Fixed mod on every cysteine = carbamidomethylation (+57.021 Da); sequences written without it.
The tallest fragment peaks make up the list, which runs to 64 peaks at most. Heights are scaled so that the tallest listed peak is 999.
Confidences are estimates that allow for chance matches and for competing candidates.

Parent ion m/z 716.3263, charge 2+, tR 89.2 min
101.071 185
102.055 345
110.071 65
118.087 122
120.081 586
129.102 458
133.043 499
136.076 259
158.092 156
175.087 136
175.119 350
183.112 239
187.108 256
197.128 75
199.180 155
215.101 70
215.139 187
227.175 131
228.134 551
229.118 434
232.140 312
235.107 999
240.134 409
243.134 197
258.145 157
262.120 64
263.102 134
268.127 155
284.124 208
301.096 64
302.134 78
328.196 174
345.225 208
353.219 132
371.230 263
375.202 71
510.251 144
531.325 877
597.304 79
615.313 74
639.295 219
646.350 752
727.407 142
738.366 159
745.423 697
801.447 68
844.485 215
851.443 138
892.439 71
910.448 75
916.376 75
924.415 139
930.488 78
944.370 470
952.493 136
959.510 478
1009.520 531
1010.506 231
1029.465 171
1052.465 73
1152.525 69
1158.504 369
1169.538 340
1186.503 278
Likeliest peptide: DFCGTLVELEQV with a sodium ion in place of a proton (+21.982 Da); the site is not settled
How sure: 90%
Observed mass: 1430.638 Da
Fragment matches: Imm-Q 101.071, Imm-E 102.055, y1 118.087, Imm-F 120.081, Imm-C(cam) 133.043, y2-H2O 228.134, y2-NH3 229.118, a2 235.107, b2 263.102, int GTLV 371.230, y4 510.251, y5 639.295, y6 738.366, y7 851.443, y8 952.493, y9 1009.520, y10-NH3 1152.525, a10 1158.504, y10 1169.538, b10 1186.503

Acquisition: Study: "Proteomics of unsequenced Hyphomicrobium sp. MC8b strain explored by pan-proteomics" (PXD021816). Sample source (organism): Hyphomicrobium sp. MC8b. Conditions of this sample: strain: MC8b; material: cells; medium: mineral minimal medium; time: exponential phase; genome: PRJEB40967. The protein sample was treated with trypsin for digestion. Note that the instrument was Q Exactive HF.